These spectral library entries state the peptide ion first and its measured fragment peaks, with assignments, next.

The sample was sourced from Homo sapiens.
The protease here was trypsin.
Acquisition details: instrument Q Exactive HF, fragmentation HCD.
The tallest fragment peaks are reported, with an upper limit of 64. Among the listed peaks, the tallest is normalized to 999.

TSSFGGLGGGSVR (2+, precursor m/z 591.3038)
- 120.04 [85]
- 120.08 [576] imm F
- 125.51 [48]
- 129.10 [325]
- 130.05 [55]
- 136.08 [142]
- 140.86 [47]
- 143.08 [75]
- 143.12 [65]
- 149.13 [56]
- 155.08 [48]
- 156.08 [66]
- 160.04 [119]
- 161.09 [182] a2
- 169.10 [49]
- 171.08 [185] b2-H2O
- 173.13 [105]
- 175.12 [222] y1
- 176.09 [113]
- 185.09 [107]
- 187.11 [542]
- 189.09 [206] b2
- 201.12 [99]
- 207.11 [328]
- 215.10 [213]
- 217.06 [70]
- 226.12 [85]
- 229.12 [48]
- 235.11 [150]
- 240.10 [130]
- 241.03 [77]
- 258.11 [260] b3-H2O
- 262.12 [67] internal FGG
- 263.15 [83]
- 303.03 [87]
- 303.06 [318]
- 330.13 [190]
- 370.15 [462]
- 395.13 [96]
- 421.11 [364]
- 424.20 [54]
- 428.26 [98]
- 432.26 [51]
- 435.19 [53]
- 475.26 [110] y5
- 506.16 [48]
- 521.25 [375]
- 532.28 [597] y6
- 534.94 [53]
- 543.08 [68]
- 563.33 [849]
- 573.21 [106]
- 597.24 [62]
- 608.28 [72]
- 645.37 [135] y7
- 702.39 [364] y8
- 705.33 [174]
- 711.43 [135]
- 759.41 [999] y9
- 826.86 [51]
- 852.40 [71]
- 906.48 [272] y10
- 993.51 [351] y11
- 1080.55 [55] y12
P(correct): 99%

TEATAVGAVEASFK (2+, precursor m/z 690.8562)
- 120.08 [160] imm F
- 129.10 [291] y1-H2O
- 130.05 [55]
- 136.08 [68]
- 140.07 [116]
- 143.12 [54] internal AV-CO
- 145.10 [60] internal AT-CO
- 147.11 [100] y1
- 155.08 [107] internal AT-H2O
- 160.04 [78]
- 168.07 [128]
- 171.11 [48] internal AV
- 173.09 [184] internal AT
- 175.12 [48]
- 183.08 [46] internal EA-H2O
- 185.09 [122]
- 187.07 [52]
- 189.09 [58]
- 199.18 [75]
- 201.09 [53] internal EA
- 201.12 [62] internal VE-CO
- 203.10 [591] a2
- 206.63 [117]
- 206.64 [141]
- 213.09 [77] b2-H2O
- 218.04 [649]
- 220.05 [215]
- 226.12 [167] internal ATA-H2O
- 228.13 [100] internal AVG
- 229.12 [61] internal VE
- 231.10 [999] b2
- 241.08 [46]
- 244.13 [63] internal ATA
- 252.03 [75]
- 256.13 [56]
- 259.09 [46]
- 263.15 [68]
- 266.11 [45]
- 284.12 [188] b3-H2O
- 294.18 [97] y2
- 300.16 [66] internal AVE
- 302.13 [327] b3
- 303.04 [45]
- 309.16 [50]
- 357.18 [63] internal GAVE
- 367.16 [116]
- 381.21 [190] y3
- 385.17 [174] b4-H2O
- 403.19 [84] b4
- 428.21 [98]
- 438.20 [101]
- 452.25 [232] y4
- 456.21 [232] b5-H2O
- 474.22 [68] b5
- 555.28 [70] b6-H2O
- 581.29 [214] y5
- 680.36 [155] y6
- 751.40 [125] y7
- 790.41 [47] y8-H2O
- 808.42 [934] y8
- 907.49 [469] y9
- 978.53 [321] y10
- 1079.57 [245] y11
- 1150.61 [249] y12
P(correct): 99%

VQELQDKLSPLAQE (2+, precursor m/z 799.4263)
- 120.08 [217]
- 129.10 [423]
- 130.05 [82] y1-H2O
- 130.09 [84]
- 136.08 [139]
- 147.11 [137]
- 148.06 [87] y1
- 183.15 [213] internal PL-CO
- 185.17 [135]
- 200.10 [580] internal AQ
- 205.96 [646]
- 205.98 [408]
- 211.11 [389] b2-NH3
- 211.14 [174] internal PL
- 213.09 [89]
- 215.14 [178] internal EL-CO
- 217.08 [187]
- 225.12 [80] internal EL-H2O
- 228.13 [999] b2
- 235.11 [419]
- 241.08 [315]
- 242.15 [94] internal LQ
- 243.13 [175] internal EL
- 258.11 [938] y2-H2O
- 259.09 [639] y2-NH3
- 263.10 [263]
- 276.12 [295] y2
- 282.18 [108] internal PLA
- 303.05 [275]
- 312.05 [89]
- 330.13 [175] y3-NH3
- 332.13 [101]
- 341.18 [78]
- 344.02 [292]
- 347.16 [179] y3
- 353.18 [96] internal QEL-H2O
- 357.18 [669] b3
- 362.03 [154]
- 369.21 [117] internal SPLA
- 371.19 [111] internal QEL
- 410.24 [82] internal PLAQ
- 461.17 [114]
- 465.04 [103]
- 470.26 [103] b4
- 540.27 [95] y5-NH3
- 557.29 [398] y5
- 640.10 [162]
- 641.11 [204]
- 727.40 [105]
- 853.48 [98]
- 876.46 [166]
- 877.46 [345]
- 885.50 [89] y8
- 936.52 [126] b8-H2O
- 1000.53 [119] y9
- 1005.51 [81]
- 1006.51 [119]
- 1041.56 [198] b9
- 1111.57 [94] y10-NH3
- 1128.59 [121] y10
- 1242.67 [87]
- 1251.69 [109] b11
- 1322.73 [86] b12
- 1370.73 [139] y12
P(correct): 99%

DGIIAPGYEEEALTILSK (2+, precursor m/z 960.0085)
- 155.08 [93]
- 206.71 [110]
- 206.73 [797]
- 206.75 [576]
- 206.76 [379]
- 206.77 [306]
- 206.78 [222]
- 208.58 [88]
- 234.14 [89] y2
- 242.10 [89]
- 258.15 [246] a3
- 271.85 [104]
- 286.14 [999] b3
- 303.05 [418]
- 312.16 [94]
- 313.90 [86]
- 329.18 [95]
- 352.95 [84]
- 357.18 [377]
- 385.29 [103]
- 399.22 [319] b4
- 408.26 [103]
- 442.27 [109] a5
- 460.31 [141] y4
- 470.26 [110] b5
- 561.36 [99] y5
- 707.36 [97]
- 745.48 [102] y7
- 748.60 [98]
- 776.31 [120]
- 874.52 [122] y8
- 889.40 [152]
- 972.43 [193]
- 990.44 [147]
- 1085.52 [181]
- 1132.61 [164] y10
- 1173.27 [104]
- 1216.62 [126]
- 1303.30 [124]
- 1449.75 [674] y13
- 1520.78 [162] y14
- 1663.59 [107]
P(correct): 99%

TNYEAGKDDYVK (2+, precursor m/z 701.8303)
- 127.47 [101]
- 129.07 [251]
- 129.10 [725] y1-H2O
- 130.09 [270] y1-NH3
- 136.08 [396] imm Y
- 136.34 [95]
- 137.00 [94]
- 147.11 [425] y1
- 149.90 [89]
- 156.08 [112]
- 171.08 [173]
- 190.68 [96]
- 206.81 [752]
- 206.83 [732]
- 206.84 [467]
- 206.84 [390]
- 206.85 [293]
- 216.10 [999] b2
- 246.18 [139] y2
- 293.11 [211]
- 295.09 [251]
- 303.05 [322]
- 313.10 [102]
- 334.14 [141]
- 379.16 [142] b3
- 396.27 [96]
- 405.32 [109]
- 405.37 [259]
- 405.41 [147]
- 409.13 [108]
- 510.03 [98]
- 587.55 [106]
- 650.28 [127]
- 676.37 [111]
- 824.42 [281] y7
- 828.14 [117]
- 895.45 [222] y8
- 918.81 [118]
- 1024.49 [138] y9
- 1143.67 [110]
- 1187.56 [177] y10
- 1196.21 [96]
- 1302.95 [118]
P(correct): 99%